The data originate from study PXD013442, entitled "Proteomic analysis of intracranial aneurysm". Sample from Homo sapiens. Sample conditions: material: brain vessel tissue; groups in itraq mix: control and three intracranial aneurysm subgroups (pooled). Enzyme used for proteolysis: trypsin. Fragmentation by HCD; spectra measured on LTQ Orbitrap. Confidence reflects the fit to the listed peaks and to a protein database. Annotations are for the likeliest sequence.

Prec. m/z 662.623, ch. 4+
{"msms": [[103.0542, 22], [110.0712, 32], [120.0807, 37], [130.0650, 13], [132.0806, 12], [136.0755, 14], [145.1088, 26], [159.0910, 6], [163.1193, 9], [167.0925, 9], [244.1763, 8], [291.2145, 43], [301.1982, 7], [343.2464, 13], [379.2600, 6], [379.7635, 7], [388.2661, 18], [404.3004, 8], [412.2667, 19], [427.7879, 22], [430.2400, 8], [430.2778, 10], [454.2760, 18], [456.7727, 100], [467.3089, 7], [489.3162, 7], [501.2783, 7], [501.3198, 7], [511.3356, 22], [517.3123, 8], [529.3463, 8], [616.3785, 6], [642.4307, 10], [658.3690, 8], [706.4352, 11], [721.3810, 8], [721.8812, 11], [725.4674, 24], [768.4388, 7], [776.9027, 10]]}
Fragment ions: immonium H (110.0712), immonium Y (136.0755), intact tag (145.1088), immonium W (159.0910), b1 (244.1763), y1 (291.2145), b2 (343.2464), b3-H2O (412.2667), b3 (430.2778), y2 (454.2760), y5^2 (456.7727), b4-H2O (511.3356), b4 (529.3463), b5 (642.4307), parent-NH3^4 (658.3690), y9^2 (721.3810), y9^2 iso1 (721.8812), b6-H2O (725.4674), y10-NH3^2 (776.9027)
Possible sequences:
1) [+144.1021]-VVSVLTVVHQDWLN[+0.9840]GK[+144.1021]EYK[+144.1021] (95%)
Mods: an iTRAQ 4-plex tag on the N-terminus, deamidation on N14, an iTRAQ 4-plex tag on K16 and an iTRAQ 4-plex tag on K19 | Molecular formula: C114[13C]9H195N28[15N]3O33 | Calculated mass: 2646.4747 Da | Explained intensity: 62% | Backbone bonds with an ion: 9 of 18 | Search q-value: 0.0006 | From protein: Immunoglobulin heavy constant gamma 2 (IGHG2, P01859) | Protein positions: 181-199 | Species: Homo sapiens | Precursor neutral mass: 2646.463 Da